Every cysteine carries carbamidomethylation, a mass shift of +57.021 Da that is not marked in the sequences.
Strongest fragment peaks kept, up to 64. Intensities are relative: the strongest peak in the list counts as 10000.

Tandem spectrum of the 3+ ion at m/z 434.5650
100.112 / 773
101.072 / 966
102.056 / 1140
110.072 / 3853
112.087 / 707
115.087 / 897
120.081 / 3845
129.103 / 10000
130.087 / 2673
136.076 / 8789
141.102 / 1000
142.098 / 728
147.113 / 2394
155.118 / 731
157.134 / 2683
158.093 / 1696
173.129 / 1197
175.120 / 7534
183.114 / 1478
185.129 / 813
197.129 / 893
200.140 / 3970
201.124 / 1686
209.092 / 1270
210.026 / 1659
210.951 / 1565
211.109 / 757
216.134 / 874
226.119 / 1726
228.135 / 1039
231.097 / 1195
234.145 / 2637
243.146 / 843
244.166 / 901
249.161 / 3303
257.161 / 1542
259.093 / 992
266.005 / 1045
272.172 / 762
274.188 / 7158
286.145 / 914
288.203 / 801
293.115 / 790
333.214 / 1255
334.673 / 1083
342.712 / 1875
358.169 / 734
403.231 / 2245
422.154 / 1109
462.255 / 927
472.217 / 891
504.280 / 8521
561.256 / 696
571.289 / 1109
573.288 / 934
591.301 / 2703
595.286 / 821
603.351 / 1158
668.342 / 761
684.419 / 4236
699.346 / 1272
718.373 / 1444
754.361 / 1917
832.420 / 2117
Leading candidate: NLNKNDVTEVR
Estimated confidence: almost certain
Other candidates: none
Mods: none | Monoisotopic mass: 1300.6735 Da | Precursor neutral mass: 1300.673 Da
Ions assigned: imm E 102.06, imm R-NH3 112.09, y1-NH3+ 158.09, y1+ 175.12, a2+ 200.14, b2-NH3+ 211.11, b2+ 228.14, y2-NH3+ 257.16, y2+ 274.19, y3+ 403.23, internal NKND 472.22, y4+ 504.28, y5+ 603.35, b6+ 699.35, y6+ 718.37, y7+ 832.42

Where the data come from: Sample species: Homo sapiens. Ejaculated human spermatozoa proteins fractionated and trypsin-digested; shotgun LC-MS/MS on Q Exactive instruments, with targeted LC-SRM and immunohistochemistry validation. The sample was digested using trypsin. Dissociation method: HCD.